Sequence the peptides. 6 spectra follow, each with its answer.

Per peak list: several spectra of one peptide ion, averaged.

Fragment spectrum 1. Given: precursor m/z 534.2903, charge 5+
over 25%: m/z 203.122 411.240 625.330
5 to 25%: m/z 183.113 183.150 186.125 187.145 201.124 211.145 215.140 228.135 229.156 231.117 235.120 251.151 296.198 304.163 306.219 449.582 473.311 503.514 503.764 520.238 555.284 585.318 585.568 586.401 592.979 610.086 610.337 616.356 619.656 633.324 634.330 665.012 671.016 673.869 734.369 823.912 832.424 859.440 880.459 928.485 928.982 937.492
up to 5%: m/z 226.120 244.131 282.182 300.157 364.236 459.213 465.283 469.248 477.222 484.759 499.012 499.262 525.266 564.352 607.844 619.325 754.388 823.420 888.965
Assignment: MVVTLIHPIAMDDGLRFAIREGGR
Est. probability: 0.90
Alternative assignments: n/a
Molecular formula: C117H195N35O32S2
Marked peaks: y17+++ at 625.330; a2 at 203.122; y11+++ at 411.240; y18+++ at 671.016; y12+++ at 449.582; y17++ at 937.492; b2 at 231.117; y11++ at 616.356; internal PI-CO at 183.150; y17-NH3++ at 928.982; y15++ at 832.424; internal IH at 251.151; internal TL-CO at 187.145; internal HP at 235.120; y15-NH3++ at 823.912; y16-NH3++ at 880.459; y15+++ at 555.284; internal TL at 215.140; y16+++ at 592.979; internal VT at 201.124; y12++ at 673.869; y17-H2O++ at 928.485; internal PI at 211.145; internal VT-H2O at 183.113; y16++ at 888.965; internal LIH at 364.236; internal PIA at 282.182; y11-NH3++ at 607.844; internal TLIH at 465.283; y15-H2O++ at 823.420

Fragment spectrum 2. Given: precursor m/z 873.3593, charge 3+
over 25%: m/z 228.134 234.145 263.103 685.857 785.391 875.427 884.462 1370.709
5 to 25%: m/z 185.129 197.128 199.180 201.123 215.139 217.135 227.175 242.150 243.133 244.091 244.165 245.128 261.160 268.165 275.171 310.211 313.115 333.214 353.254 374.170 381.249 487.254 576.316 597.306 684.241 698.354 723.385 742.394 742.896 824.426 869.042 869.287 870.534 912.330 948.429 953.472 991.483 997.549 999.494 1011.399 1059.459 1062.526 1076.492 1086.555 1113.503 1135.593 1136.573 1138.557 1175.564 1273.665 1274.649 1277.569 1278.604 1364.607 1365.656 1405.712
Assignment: NDAMHDPMVN[+0.9840]ESYC[+57.0215]ETFGWVSK
Est. probability: 0.90
Alternative assignments: n/a
Molecular formula: C112H160N28O39S3; From protein: Phosphoribosylaminoimidazole-succinocarboxamide synthase (purC, P0A7D7)
Marked peaks: y2 at 234.145; y9 at 1113.503; y7 at 824.426; b6 at 684.241; y3 at 333.214; b9 at 1011.399; y5 at 576.316; b8 at 912.330; y8 at 953.472; y6 at 723.385

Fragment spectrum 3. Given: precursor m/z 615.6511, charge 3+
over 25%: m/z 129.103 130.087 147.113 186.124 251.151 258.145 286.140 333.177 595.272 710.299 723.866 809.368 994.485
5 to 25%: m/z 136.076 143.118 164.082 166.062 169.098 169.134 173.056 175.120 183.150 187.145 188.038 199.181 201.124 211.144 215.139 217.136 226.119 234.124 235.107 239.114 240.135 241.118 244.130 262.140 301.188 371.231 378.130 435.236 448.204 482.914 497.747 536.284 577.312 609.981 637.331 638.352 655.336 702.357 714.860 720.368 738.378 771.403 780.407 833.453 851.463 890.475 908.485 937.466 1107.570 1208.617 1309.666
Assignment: N[+0.9840]GIIHTTIGKVDFDADK
Est. probability: 0.99
Alternative assignments: n/a
Molecular formula: C81H129N21O28; From protein: Large ribosomal subunit protein uL1 (rplA, P0A7L0)
Marked peaks: y1-H2O at 129.103; y6 at 710.299; y7 at 809.368; b3 at 286.140; internal GK at 186.124; a3 at 258.145; y1 at 147.113; y3 at 333.177; y5 at 595.272; y1-NH3 at 130.087; internal IH at 251.151; y13++ at 723.866; y9 at 994.485; y2 at 262.140; y13-H2O++ at 714.860; internal HT at 239.114; y12++ at 655.336; b5 at 536.284; b7-H2O at 720.368; b8-H2O at 833.453; y14++ at 780.407; y12 at 1309.666; b9 at 908.485; y4 at 448.204; y11 at 1208.617; b7 at 738.378; internal TI at 215.139; b6 at 637.331; internal TI-CO at 187.145; y2-H2O at 244.130; b8 at 851.463; internal DFD at 378.130; b2 at 173.056; y9++ at 497.747; y10 at 1107.570; precursor-NH3+++ at 609.981; y14-H2O++ at 771.403; b9-H2O at 890.475; y8 at 937.466; y16+++ at 577.312

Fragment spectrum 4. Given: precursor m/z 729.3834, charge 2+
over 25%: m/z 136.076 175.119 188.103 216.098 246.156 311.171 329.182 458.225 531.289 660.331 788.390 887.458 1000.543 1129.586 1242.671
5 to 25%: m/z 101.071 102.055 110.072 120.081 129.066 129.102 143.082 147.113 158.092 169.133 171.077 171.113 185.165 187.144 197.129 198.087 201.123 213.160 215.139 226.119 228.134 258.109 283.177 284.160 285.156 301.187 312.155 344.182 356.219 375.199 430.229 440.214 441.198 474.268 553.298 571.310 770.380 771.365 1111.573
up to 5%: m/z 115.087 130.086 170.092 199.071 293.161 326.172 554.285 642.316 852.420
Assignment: NTLEIVQEGVEAR
Est. probability: 0.99
Alternative assignments: n/a
Molecular formula: C61H104N18O23; From protein: Nitrite reductase (NADH) large subunit (nirB, P08201)
Marked peaks: y8 at 887.458; y9 at 1000.543; y10 at 1129.586; y7 at 788.390; b2 at 216.098; b4 at 458.225; y5 at 531.289; y2 at 246.156; a2 at 188.103; y6 at 660.331; b3 at 329.182; y1 at 175.119; y11 at 1242.671; b3-H2O at 311.171; b2-H2O at 198.087; internal IV-CO at 185.165; internal TL at 215.139; internal IV at 213.160; b4-H2O at 440.214; y7-NH3 at 771.365; y3 at 375.199; b5 at 571.310; b4-NH3 at 441.198; a3 at 301.187; internal LEI at 356.219; internal TL-H2O at 197.129; internal TL-CO at 187.144; internal TLE at 344.182; y10-H2O at 1111.573; internal VQ at 228.134; Q immonium at 101.071; b3-NH3 at 312.155; y7-H2O at 770.380; y1-NH3 at 158.092; b5-H2O at 553.298; E immonium at 102.055; internal QE at 258.109; y4 at 474.268; a4 at 430.229; b5-NH3 at 554.285; b2-NH3 at 199.071; internal TLE-H2O at 326.172; y6-H2O at 642.316

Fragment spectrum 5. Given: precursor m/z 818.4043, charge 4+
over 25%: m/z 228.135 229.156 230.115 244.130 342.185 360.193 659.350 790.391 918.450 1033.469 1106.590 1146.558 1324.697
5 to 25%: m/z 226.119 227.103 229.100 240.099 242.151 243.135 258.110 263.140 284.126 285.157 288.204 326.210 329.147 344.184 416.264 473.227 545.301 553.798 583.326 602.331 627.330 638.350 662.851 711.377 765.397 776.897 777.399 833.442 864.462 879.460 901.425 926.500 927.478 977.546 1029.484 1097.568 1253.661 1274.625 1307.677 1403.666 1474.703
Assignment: NLGIETHVIEFAPMLMAEQLDQMGGEQLR
Est. probability: 0.99
Alternative assignments: n/a
Molecular formula: C141H228N38O45S3; From protein: Nitrite reductase (NADH) large subunit (nirB, P08201)
Marked peaks: y6 at 659.350; y9 at 1033.469; b12 at 1324.697; y7 at 790.391; y8 at 918.450; b2 at 228.135; b10 at 1106.590; y10 at 1146.558; internal PML at 342.185; internal EQ-CO at 230.115; y5 at 602.331; internal PM at 229.100; b11 at 1253.661; y8-NH3 at 901.425; b12++ at 662.851; b9 at 977.546; y11 at 1274.625; y3 at 416.264; b11++ at 627.330; b8 at 864.462; b13++ at 711.377; y2 at 288.204; internal IET at 344.184; y13 at 1474.703; internal IE at 243.135; y12 at 1403.666; b10++ at 553.798; internal EQ-H2O at 240.099; b3 at 285.157; internal PMLM at 473.227; b7 at 765.397; b12-NH3 at 1307.677; b14++ 13C at 777.399; internal EQ at 258.110; b14++ at 776.897; b15++ at 833.442; internal AEQ at 329.147; internal QL at 242.151

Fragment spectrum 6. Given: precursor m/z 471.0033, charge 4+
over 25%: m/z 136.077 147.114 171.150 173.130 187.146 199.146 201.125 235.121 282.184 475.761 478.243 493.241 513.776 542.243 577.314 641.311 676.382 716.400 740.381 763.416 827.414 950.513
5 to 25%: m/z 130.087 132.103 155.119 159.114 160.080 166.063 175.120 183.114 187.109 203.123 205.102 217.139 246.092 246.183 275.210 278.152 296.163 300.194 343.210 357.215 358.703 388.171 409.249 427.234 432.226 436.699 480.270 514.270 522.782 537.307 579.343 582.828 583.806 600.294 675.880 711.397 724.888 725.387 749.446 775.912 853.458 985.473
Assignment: MNTIASVTLPHHVHAPR
Est. probability: 0.99
Alternative assignments: n/a
Molecular formula: C82H133N27O22S; From protein: Uncharacterized oxidoreductase YeiQ (yeiQ, P33029)
Marked peaks: y8++ at 475.761; y6 at 716.400; y8 at 950.513; y10++ at 582.828; y4 at 480.270; y7++ at 427.234; y13++ at 711.397; y5 at 579.343; y1 at 175.120; y12++ at 675.880; b2 at 246.092; y3 at 343.210; y6++ at 358.703; y7 at 853.458

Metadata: The sample under study is from Escherichia coli. The method of fragmentation was HCD.